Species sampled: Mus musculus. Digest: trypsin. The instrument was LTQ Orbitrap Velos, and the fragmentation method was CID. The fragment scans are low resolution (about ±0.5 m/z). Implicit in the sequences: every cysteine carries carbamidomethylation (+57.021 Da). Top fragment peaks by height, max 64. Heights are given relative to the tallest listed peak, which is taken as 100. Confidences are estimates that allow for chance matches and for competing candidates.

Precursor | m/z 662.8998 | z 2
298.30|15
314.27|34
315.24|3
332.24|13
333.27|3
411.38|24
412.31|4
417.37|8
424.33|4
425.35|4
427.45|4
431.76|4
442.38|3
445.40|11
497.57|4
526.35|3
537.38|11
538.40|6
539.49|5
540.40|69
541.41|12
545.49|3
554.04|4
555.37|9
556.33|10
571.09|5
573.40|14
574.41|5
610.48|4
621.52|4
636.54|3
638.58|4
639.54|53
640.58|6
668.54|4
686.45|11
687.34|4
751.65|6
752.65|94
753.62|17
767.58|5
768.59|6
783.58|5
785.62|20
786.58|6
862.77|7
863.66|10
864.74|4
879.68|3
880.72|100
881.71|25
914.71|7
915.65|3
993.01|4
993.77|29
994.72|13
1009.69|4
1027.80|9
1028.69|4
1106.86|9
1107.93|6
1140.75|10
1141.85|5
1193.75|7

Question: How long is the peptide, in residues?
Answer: A total of 11 residues.

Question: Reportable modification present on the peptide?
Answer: Yes, the peptide bears a heavy SILAC label on R11.

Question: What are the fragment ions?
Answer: 298.30 is y2, 411.38 is y3, 540.40 is y4, 639.54 is y5, 752.65 is y6, 880.72 is y7, 993.77 is y8, 497.57 is y8^2, 1106.86 is y9, 554.04 is y9^2, 332.24 is b3, 445.40 is b4, 573.40 is b5, 686.45 is b6, 785.62 is b7, 914.71 is b8, 1027.80 is b9, 1140.75 is b10, 621.52 is y5-18, 863.66 is y7-17, 314.27 is b3-18, 427.45 is b4-18, 555.37 is b5-18, 556.33 is b5-17, 668.54 is b6-18, 767.58 is b7-18, 768.59 is b7-17, 1009.69 is b9-18, 417.37 is a4, 412.31 is y3 iso1, 541.41 is y4 iso1, 574.41 is b5 iso1, 640.58 is y5 iso1, 687.34 is b6 iso1, 753.62 is y6 iso1, 786.58 is b7 iso1, 864.74 is y7-17 iso1, 881.71 is y7 iso1, 915.65 is b8 iso1, 994.72 is y8 iso1, 1028.69 is b9 iso1, 1107.93 is y9 iso1, 1141.85 is b10 iso1

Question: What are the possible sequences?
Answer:
  MSLLQLVEILR(+10.01), probability 99%

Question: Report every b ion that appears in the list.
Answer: b3, b4, b5, b6, b7, b8, b9 and b10.